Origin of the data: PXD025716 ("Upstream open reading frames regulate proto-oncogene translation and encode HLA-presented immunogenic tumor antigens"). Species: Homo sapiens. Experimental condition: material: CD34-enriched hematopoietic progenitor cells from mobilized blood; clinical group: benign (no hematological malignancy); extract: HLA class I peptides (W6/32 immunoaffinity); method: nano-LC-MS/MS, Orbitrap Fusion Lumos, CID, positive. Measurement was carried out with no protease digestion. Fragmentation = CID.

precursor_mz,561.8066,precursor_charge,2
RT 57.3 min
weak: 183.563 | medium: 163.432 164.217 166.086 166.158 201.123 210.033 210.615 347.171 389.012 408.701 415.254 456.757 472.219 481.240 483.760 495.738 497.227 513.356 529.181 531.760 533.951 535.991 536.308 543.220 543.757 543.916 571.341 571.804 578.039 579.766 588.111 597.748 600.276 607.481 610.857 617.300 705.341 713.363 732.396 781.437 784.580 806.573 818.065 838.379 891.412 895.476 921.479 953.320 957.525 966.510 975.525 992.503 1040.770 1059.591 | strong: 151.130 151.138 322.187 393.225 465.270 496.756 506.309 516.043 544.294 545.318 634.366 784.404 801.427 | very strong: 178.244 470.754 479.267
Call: GVANFQLARF (near certain)
Modified residues: none
Molecular formula: C52H79N15O13
Calculated mass: 1121.5982 Da
Precursor mass error: +0.4 ppm
Matched intensity: 39%
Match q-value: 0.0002
From protein: NADPH oxidase activator 1 (NOXA1, Q86UR1)
Residues: 79-88
Species: Homo sapiens
Measured neutral mass: 1121.599 Da
Residues whose order the peaks leave open: G1-V2
Fragment matches:
166.086	y1
322.187	y2
393.225	y3
506.309	y4
634.366	y5
781.437	y6
895.476	y7
966.510	y8
483.760	y8++
617.300	b6
801.427	b8
957.525	b9
479.267	b9++
472.219	b5-NH3
600.276	b6-NH3
713.363	b7-NH3
784.404	b8-NH3
470.754	b9-NH3++